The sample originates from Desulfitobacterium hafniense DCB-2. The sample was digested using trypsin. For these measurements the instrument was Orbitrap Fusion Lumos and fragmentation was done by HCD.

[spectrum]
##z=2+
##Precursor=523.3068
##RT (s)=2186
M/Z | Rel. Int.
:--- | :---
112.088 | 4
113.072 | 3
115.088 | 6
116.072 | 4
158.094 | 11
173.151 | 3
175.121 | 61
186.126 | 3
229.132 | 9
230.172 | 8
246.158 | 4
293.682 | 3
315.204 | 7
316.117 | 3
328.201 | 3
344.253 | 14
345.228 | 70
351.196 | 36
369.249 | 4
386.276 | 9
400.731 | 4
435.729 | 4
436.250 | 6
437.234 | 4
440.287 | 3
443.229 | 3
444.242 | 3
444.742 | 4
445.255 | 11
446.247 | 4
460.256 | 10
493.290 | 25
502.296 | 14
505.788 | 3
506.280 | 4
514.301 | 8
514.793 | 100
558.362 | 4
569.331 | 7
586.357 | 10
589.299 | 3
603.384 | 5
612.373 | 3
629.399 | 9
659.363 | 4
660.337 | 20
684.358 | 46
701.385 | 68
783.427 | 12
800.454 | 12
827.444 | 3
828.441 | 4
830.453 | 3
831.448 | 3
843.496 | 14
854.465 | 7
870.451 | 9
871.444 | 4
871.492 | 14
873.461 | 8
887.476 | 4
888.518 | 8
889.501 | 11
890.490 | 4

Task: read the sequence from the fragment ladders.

Precursor (2+) at m/z 523.3068: neutral mass 1044.599 Da.

y fragments, read from the C-terminus, starting with one water and one proton (19.018):
y1 175.121: +156.103 = R
y2 246.158: +71.037 = A
y3 345.228: +99.070 = V
y4 460.256: +115.028 = D
y5 589.299: +129.043 = E
y6 660.337: +71.038 = A
The last y ion falls 385.27 short of MH+, which corresponds to R with the terminal +229.16

b ions in order from the N-terminus, measured from a proton (1.007):
b1 386.276: +385.269 = R with the terminal +229.16
b3 586.357: +200.081 = a gap that fits A + E (order open)
b4 701.385: +115.028 = D
b5 800.454: +99.069 = V
b6 871.492: +71.038 = A
From the last b ion to the whole peptide (MH+, less water): 156.10 = R

Calculated mass 1044.588 Da; matched peptide [TMT6plex]-RAEDVAR.

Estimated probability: 0.99
What each peak is:
immonium R-NH3	112.088
y1-NH3+	158.094
y1+	175.121
y2-NH3+	229.132
cleaved tag	230.172
y2+	246.158
internal AED	316.117
y3-NH3+	328.201
y3+	345.228
b4++	351.196
b1+	386.276
b5++	400.731
b6++	436.250
b2-NH3+	440.287
y4-NH3+	443.229
y4+	460.256
precursor-H2O++	514.301
precursor-NH3++	514.793
a3+	558.362
b3-NH3+	569.331
b3+	586.357
y5+	589.299
y6+	660.337
b4-NH3+	684.358
b4+	701.385
b5-NH3+	783.427
b5+	800.454
a6+	843.496
b6-NH3+	854.465
b6+	871.492